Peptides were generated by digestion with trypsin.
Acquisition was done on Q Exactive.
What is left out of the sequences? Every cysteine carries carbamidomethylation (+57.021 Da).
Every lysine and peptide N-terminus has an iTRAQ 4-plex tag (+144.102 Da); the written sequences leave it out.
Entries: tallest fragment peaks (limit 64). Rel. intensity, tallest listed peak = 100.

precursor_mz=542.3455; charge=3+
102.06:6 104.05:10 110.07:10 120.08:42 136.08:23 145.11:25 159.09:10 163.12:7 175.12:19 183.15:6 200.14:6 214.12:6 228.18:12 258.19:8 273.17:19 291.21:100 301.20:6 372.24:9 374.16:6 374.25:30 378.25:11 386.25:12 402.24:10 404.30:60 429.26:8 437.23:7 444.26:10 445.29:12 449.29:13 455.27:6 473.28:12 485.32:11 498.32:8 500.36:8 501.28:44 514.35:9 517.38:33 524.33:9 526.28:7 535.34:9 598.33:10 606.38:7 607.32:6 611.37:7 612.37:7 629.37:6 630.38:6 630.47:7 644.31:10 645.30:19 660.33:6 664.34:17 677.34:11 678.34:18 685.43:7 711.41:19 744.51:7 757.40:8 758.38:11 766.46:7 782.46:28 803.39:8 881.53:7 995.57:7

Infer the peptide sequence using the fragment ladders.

Precursor: m/z 542.3455; charge: 3+; neutral mass: 1624.015 Da.

The y-ion series, read from the C-terminus, with a start of 19.018 (water plus a proton):
y1 291.21: +272.19 = K(+144.10)
y2 404.30: +113.09 = L/I
y3 517.38: +113.08 = L/I
y4 630.47: +113.09 = L/I
y5 744.51: +114.04 = N
How far from the last y ion to MH+? 880.51 = a gap that this step does not resolve

b ladder from the N-terminus, baseline proton = 1.007:
b2 372.24: +371.23 = a gap consistent with A + R, or L/I + N, or Q + V, after taking off the terminal +144.10
b3 501.28: +129.04 = E
b4 598.33: +97.05 = P
b5 711.41: +113.08 = L/I
b6 782.46: +71.05 = A
b7 881.53: +99.07 = V
b8 995.57: +114.04 = N

Putting the steps together: <gap 371.23>EPLAVNLLLK. This is not a full sequence. L is written for L/I.

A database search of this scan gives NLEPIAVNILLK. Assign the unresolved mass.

Gap 371.23 -> [iTRAQ4plex]-NL (371.229)
Whole peptide: calculated 1624.017 Da, measured 1624.015.

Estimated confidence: confident
Peak annotations: imm E at 102.06; cleaved tag at 145.11; y1 at 291.21; b2 at 372.24; y2 at 404.30; a3 at 473.28; y3-NH3 at 500.36; b3 at 501.28; y3 at 517.38; b4 at 598.33; y4 at 630.47; b5 at 711.41; y5 at 744.51; b6 at 782.46; b7 at 881.53; b8 at 995.57